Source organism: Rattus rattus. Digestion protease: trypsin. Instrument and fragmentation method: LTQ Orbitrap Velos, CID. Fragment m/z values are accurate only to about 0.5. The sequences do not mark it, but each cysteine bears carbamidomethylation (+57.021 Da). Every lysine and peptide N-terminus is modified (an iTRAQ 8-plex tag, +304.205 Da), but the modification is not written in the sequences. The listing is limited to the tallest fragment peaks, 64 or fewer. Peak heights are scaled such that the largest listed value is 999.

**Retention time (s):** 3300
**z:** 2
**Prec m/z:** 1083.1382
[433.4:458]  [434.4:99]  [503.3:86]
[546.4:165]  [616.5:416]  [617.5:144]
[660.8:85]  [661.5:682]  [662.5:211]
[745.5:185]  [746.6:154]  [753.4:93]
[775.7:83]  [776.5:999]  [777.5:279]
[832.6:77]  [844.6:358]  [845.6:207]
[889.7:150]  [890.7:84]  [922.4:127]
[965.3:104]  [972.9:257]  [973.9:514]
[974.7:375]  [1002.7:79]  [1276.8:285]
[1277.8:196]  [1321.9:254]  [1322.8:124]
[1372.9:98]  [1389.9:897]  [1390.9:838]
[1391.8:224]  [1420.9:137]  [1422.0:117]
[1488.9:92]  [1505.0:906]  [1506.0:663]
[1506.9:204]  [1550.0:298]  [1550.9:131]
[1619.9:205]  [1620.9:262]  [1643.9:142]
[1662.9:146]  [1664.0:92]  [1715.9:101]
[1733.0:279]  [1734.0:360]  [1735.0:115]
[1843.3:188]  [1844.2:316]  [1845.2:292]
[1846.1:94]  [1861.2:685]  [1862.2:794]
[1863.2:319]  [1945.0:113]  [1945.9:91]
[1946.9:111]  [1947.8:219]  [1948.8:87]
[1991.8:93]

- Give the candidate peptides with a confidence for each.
  QLDDLKVELSQLR [very high]

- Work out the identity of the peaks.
  433.4 b1
434.4 b1 M+1
503.3 y4
546.4 b2
616.5 y5
617.5 y5 M+1
661.5 b3
662.5 b3 M+1
745.5 y6
775.7 b8²⁺
776.5 b4
777.5 b4 M+1
844.6 y7
845.6 y7 M+1
889.7 b5
890.7 b5 M+1
1276.8 y8
1277.8 y8 M+1
1321.9 b6
1322.8 b6 M+1
1372.9 y9-NH3
1389.9 y9
1390.9 y9 M+1
1420.9 b7
1422.0 b7 M+1
1505.0 y10
1506.0 y10 M+1
1550.0 b8
1550.9 b8 M+1
1619.9 y11
1733.0 y12
1734.0 y12 M+1
1861.2 b11-NH3
1862.2 b11-NH3 M+1

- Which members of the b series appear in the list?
  b1, b2, b3, b4, b5, b6, b7 and b8.

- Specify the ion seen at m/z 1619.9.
  The ion y11 gives the peak at m/z 1619.9; it corresponds to the last 11 residues (DDLKVELSQLR), charge 1+.

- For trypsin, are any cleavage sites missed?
  1: after K6.

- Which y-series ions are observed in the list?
  y4, y5, y6, y7, y8, y9, y10, y11 and y12.